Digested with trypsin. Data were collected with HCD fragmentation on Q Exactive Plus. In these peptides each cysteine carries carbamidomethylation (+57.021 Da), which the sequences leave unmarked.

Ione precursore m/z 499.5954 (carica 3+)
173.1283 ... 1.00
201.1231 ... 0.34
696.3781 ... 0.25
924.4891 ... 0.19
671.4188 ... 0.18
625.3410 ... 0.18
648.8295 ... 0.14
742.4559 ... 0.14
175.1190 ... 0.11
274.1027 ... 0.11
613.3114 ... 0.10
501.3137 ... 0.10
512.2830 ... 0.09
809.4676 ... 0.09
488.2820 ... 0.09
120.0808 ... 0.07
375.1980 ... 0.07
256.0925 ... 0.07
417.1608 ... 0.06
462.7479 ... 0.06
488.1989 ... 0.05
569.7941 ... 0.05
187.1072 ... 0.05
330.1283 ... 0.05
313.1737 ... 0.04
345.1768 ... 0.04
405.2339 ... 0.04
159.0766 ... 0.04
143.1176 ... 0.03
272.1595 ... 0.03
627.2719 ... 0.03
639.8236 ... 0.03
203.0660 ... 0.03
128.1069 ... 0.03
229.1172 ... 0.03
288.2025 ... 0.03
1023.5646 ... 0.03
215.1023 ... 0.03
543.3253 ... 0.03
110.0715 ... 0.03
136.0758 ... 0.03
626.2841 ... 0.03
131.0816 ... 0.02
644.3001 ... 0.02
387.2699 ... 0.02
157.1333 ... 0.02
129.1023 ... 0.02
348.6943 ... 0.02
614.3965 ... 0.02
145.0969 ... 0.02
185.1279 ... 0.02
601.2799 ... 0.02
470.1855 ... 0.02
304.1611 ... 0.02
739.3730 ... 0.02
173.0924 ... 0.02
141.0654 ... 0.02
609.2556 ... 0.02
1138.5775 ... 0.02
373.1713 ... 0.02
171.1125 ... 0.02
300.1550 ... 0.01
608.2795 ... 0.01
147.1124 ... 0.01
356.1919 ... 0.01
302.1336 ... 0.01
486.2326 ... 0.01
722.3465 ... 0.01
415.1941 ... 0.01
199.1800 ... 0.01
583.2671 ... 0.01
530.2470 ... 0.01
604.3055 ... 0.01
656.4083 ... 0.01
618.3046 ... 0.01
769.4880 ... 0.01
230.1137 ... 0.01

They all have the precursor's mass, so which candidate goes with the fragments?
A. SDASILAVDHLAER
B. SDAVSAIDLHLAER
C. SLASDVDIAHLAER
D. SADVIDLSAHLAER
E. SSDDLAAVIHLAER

C. Series b and y, matched ions: 10 for A, 9 for B, 20 for C, 12 for D and 6 for E.

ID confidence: high, 99%
Interpreted peaks: 110.0715 = imm H | 131.0816 = int(AS-CO) | 141.0654 = int(AS-H2O) | 157.1333 = int(LA-CO) | 159.0766 = int(AS) | 173.1283 = a_2 | 175.1190 = y_1 | 185.1279 = int(LA) | 187.1072 = int(DV-CO) | 201.1231 = b_2 | 203.0660 = int(SD) | 215.1023 = int(DV) | 229.1172 = int(DI) | 256.0925 = int(ASD-H2O) | 272.1595 = b_3 | 274.1027 = int(ASD) | 300.1550 = int(DIA) | 302.1336 = int(SDV) | 304.1611 = y_2 | 313.1737 = y_5 2+ | 330.1283 = int(DVD) | 348.6943 = y_6 2+ | 373.1713 = int(ASDV) | 375.1980 = y_3 | 405.2339 = y_7 2+ | 417.1608 = int(SDVD) | 462.7479 = y_8 2+ | 488.2820 = y_4 | 512.2830 = y_9 2+ | 569.7941 = y_10 2+ | 604.3055 = y_11-H2O 2+ | 613.3114 = y_11 2+ | 625.3410 = y_5 | 639.8236 = y_12-H2O 2+ | 648.8295 = y_12 2+ | 696.3781 = y_6 | 809.4676 = y_7 | 924.4891 = y_8 | 1023.5646 = y_9 | 1138.5775 = y_10